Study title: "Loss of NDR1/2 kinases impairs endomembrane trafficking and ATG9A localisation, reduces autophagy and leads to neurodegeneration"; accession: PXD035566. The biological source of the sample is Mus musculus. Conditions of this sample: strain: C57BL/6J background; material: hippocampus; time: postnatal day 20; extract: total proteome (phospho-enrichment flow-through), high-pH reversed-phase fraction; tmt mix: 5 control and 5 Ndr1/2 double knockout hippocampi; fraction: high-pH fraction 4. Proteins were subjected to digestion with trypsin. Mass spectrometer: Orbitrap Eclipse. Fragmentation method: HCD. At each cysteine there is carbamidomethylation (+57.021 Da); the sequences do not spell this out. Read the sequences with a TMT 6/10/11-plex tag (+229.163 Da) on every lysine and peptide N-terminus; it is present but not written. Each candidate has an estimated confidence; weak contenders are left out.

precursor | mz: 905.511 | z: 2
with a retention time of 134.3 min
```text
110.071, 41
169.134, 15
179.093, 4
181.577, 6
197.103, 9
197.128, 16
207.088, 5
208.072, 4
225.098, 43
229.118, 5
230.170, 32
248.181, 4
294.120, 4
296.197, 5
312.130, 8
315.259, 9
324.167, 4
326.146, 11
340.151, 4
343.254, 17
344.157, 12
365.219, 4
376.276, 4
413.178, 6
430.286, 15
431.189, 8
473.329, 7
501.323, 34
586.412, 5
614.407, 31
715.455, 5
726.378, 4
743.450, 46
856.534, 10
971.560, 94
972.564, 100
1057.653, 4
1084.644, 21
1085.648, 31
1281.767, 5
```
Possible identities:
1) LSAIEIDIPVVSHST | firm
PTMs: only the fixed ones
Chemical formula: C78[13C]4H137N18[15N]O26
Monoisotopic mass: 1809.0087 Da
Explained intensity: 90%
Bonds covered: 10 of 14
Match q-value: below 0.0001
Source protein: Claudin-12 (Cldn12, Q9ET43)
Protein positions: 230-244
Taxon: Mus musculus
Order taken from the database: P9-V11, H13-T15
Marked peaks: y3 = 344.157, y4 = 431.189, y7 = 726.378, b1 = 343.254, b2 = 430.286, b3 = 501.323, b4 = 614.407, b5 = 743.450, b6 = 856.534, b7 = 971.560, b8 = 1084.644, y3-H2O = 326.146, y4-H2O = 413.178, a1 = 315.259, a3 = 473.329, a4 = 586.412, a5 = 715.455, internal-PV-CO = 169.134, internal-SH-CO = 197.103, internal-PV = 197.128, internal-SH-H2O = 207.088, internal-SH = 225.098, internal-ID = 229.118, internal-SHS-H2O = 294.120, internal-PVV = 296.197, internal-SHS = 312.130, internal-VSH = 324.167, imm. H = 110.071, tag ion = 230.170, b7 M+1 = 972.564